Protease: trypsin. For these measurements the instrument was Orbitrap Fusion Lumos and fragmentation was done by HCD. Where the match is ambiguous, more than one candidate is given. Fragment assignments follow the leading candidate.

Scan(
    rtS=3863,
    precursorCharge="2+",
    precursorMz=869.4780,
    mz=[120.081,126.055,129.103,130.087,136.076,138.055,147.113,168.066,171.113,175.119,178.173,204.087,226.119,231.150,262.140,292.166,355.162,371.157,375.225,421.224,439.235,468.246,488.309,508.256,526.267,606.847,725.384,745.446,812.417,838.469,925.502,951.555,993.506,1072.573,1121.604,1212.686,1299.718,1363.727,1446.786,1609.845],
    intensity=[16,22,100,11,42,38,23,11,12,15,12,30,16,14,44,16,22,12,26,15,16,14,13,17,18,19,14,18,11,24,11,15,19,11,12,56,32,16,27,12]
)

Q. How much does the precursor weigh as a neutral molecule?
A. 1736.941 Da, the result of (m/z minus 1.00728) times 2.

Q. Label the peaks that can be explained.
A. 147.113 is y1 +K; 262.140 is y2 +D; 375.225 is y3 +I; 488.309 is y4 +I; 745.446 is y6 +KE; 1212.686 is y10; 606.847 is y10(2+); 1299.718 is y11 +S; 1446.786 is y12 +F; 1609.845 is y13 +Y; 292.166 is b2 +KY; 439.235 is b3 +F; 526.267 is b4 +S; 993.506 is b8; 1121.604 is b9 +K; 1363.727 is b11 +EI; 129.103 is y1-18; 130.087 is y1-17; 421.224 is b3-18; 508.256 is b4-18; 355.162 is internal PEQ; 468.246 is internal PEQL; 725.384 is internal PEQLKE; 120.081 is imm. F; 136.076 is imm. Y

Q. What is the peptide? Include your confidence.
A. KYFSPEQLKEIIDK
Reliability: 0.99
Could also be: none

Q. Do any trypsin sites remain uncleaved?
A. 2 found, after K1 and K9.